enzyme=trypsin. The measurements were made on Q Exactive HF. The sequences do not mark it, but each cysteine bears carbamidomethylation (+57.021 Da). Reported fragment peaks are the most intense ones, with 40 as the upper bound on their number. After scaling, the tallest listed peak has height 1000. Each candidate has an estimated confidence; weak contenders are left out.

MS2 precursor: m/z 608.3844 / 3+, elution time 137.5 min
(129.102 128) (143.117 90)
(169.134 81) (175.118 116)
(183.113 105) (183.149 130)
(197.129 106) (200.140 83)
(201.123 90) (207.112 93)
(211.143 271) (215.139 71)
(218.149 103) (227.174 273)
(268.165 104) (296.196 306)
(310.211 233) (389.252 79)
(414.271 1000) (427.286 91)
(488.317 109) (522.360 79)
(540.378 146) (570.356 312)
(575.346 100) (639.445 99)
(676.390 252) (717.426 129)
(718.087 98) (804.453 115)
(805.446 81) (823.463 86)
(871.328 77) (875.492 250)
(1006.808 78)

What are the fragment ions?
218.149 -> y2 | 414.271 -> y4 | 570.356 -> y6 | 717.426 -> y7 | 804.453 -> y8 | 875.492 -> y9 | 201.123 -> b2 | 427.286 -> b4 | 540.378 -> b5 | 639.445 -> b6 | 129.102 -> y1-18 | 200.140 -> y2-18 | 183.113 -> b2-18 | 296.196 -> b3-18 | 522.360 -> b5-18 | 169.134 -> internal VP-28 | 183.149 -> internal PL-28 | 197.129 -> internal VP | 211.143 -> internal PL | 215.139 -> internal TL | 227.174 -> internal LI | 268.165 -> internal PVA | 310.211 -> internal LVP

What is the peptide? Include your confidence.
VTLILVPLVASFGVPVAK
Probability: 99%

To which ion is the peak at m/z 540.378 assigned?
The peak at m/z 540.378 is assigned to b5, which represents the first 5 residues (VTLIL), charge 1+.